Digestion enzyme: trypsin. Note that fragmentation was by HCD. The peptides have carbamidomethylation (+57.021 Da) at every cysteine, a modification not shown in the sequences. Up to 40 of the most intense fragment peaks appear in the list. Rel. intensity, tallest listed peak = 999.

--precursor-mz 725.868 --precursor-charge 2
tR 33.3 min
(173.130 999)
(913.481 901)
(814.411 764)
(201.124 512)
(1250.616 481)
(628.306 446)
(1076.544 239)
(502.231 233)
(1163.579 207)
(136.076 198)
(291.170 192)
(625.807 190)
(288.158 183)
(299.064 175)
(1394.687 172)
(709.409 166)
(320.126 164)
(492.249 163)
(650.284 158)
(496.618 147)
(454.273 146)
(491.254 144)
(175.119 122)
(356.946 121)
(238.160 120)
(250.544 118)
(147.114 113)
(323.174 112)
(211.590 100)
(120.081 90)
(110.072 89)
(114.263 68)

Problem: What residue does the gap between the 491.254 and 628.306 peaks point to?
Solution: The observed gap, 137.052, agrees with the residue mass of histidine (H), 137.059.

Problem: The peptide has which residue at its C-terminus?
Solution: Lysine (K).

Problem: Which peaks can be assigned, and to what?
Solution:
mz,ion
110.07,H immonium
136.08,Y immonium
147.11,y1+
173.13,a2+
201.12,b2+
288.16,b3+
291.17,y3+
491.25,y5+
625.81,y12++
628.31,y6+
814.41,y8+
913.48,y9+
1076.54,y10+
1163.58,y11+
1250.62,y12+

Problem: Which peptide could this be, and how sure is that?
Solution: SLSSYVSVHAESGK
P(correct): 0.99

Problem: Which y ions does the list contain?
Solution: y1, y3, y5, y6, y8, y9, y10, y11 and y12.

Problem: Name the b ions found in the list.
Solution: b2 and b3.